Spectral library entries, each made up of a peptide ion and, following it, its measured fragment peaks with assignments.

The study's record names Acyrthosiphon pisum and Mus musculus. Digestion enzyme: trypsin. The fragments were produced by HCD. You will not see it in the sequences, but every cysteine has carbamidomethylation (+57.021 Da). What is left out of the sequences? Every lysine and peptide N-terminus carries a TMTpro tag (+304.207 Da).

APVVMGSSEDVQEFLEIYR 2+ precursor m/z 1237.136
110.07 ... 4
120.08 ... 4 imm. F
136.08 ... 4 imm. Y
169.13 ... 9 internal PV-CO
175.12 ... 13 y1
178.05 ... 4
197.13 ... 10 internal PV
230.17 ... 12
296.20 ... 7 internal PVV
304.23 ... 4
305.21 ... 20 intact tag
338.18 ... 4 y2
348.26 ... 34 a1
376.25 ... 100 b1
451.27 ... 9 y3
451.32 ... 4
473.30 ... 4 b2
544.38 ... 9 a3
572.37 ... 22 b3
643.45 ... 4 a4
671.44 ... 19 b4
802.48 ... 7 b5
840.46 ... 9 y6
970.51 ... 3
1097.57 ... 4 y8
1098.57 ... 5
1196.63 ... 18 y9
1197.64 ... 28
1229.13 ... 4
1277.64 ... 3 b10
1278.64 ... 5 b10 isotope
1311.66 ... 4 y10
1312.66 ... 7
1528.74 ... 5
1616.77 ... 4 b13-NH3
1671.79 ... 4 y14
1672.79 ... 10
1673.79 ... 11
1803.83 ... 4
1804.83 ... 7
Conf.: 99%